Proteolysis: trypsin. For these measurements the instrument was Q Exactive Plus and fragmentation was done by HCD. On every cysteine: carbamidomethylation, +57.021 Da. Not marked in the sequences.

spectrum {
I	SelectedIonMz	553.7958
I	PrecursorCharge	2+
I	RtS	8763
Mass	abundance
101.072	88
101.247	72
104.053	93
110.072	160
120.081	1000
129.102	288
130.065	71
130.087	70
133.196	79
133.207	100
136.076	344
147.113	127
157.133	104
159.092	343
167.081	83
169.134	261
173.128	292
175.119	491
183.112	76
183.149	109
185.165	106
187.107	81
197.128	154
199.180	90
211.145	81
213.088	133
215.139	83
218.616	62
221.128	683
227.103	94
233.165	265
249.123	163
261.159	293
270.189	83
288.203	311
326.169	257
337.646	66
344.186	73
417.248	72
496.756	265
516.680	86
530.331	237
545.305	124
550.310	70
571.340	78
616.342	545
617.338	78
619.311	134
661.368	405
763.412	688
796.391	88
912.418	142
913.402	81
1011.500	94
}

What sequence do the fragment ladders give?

The neutral mass calculated from the precursor m/z 553.7958 and charge 2+ is 1105.577 Da.

For the y series, read from the C-terminus and start from water plus a proton (19.018):
y1 175.119: +156.101 = R
y2 288.203: +113.084 = L/I
y3 417.248: +129.045 = E
y4 545.305: +128.057 = Q
y5 616.342: +71.037 = A
y6 763.412: +147.070 = F
Remaining mass between the last y ion and MH+: 343.17 = a gap (residues unknown)

Together the steps give [343.17]FAQELR, with each open stretch written as its mass. Any L could be I.

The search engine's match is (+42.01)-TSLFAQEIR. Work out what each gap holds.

343.17 = (+42.01)-TSL (calculated 343.174)
Its calculated mass is 1105.577 Da, and the precursor gives 1105.577.

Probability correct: 0.99
Fragment matches: 101.072 is immonium Q | 120.081 is immonium F | 175.119 is y1 | 213.088 is b2-H2O | 288.203 is y2 | 326.169 is b3-H2O | 344.186 is b3 | 417.248 is y3 | 545.305 is y4 | 616.342 is y5 | 763.412 is y6